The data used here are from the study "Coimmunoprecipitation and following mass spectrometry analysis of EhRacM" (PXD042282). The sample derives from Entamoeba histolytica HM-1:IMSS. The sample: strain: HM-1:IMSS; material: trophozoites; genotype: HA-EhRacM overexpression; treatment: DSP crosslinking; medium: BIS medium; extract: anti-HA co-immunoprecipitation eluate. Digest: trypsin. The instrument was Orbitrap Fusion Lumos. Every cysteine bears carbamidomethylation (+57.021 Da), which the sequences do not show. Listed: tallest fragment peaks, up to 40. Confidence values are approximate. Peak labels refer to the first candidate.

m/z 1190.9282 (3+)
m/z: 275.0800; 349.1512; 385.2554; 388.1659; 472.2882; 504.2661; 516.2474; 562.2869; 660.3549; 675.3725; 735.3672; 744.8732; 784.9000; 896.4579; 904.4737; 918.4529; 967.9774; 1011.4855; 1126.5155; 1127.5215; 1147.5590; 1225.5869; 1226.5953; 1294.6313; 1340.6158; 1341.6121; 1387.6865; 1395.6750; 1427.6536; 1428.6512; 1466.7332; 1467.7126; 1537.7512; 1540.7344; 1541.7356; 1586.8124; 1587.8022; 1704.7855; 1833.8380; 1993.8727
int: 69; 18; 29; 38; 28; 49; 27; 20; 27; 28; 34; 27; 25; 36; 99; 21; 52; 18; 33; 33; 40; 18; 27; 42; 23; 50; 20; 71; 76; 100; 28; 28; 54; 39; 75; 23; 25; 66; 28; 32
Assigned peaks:
* 504.2661 = y4
* 660.3549 = y6
* 904.4737 = y8
* 1147.5590 = y10
* 1294.6313 = y11
* 1395.6750 = y12
* 1466.7332 = y13
* 1537.7512 = y14
* 562.2869 = b5
* 675.3725 = b6
* 918.4529 = b8
* 1586.8124 = b14
* 967.9774 = b17^2
* 735.3672 = b13-H2O^2
* 784.9000 = b14-H2O^2
* 349.1512 = int. SNF
* 516.2474 = int. PFGVD
* 1587.8022 = b14 13C
Best hit: VVYEAIENPNKETVSNFVAATFNEPFGVDIEK, probability 90%
Mods: none
Theoretical neutral mass: 3569.7566 Da
Precursor mass error: +1.7 ppm
Intensity explained: 43%
Bond coverage: 13 of 31
Organism: Entamoeba histolytica
Precursor neutral mass: 3569.763 Da
Another precursor seems to contribute: CNLCEYLSDVDDNYFSPLR/2 at m/z 1190.52, with b2 275.0800, y3 385.2554, b3 388.1659, y4 472.2882, y7 896.4579, y8 1011.4855, y9 1126.5155, y10 1225.5869, y11 1340.6158, y13 1540.7344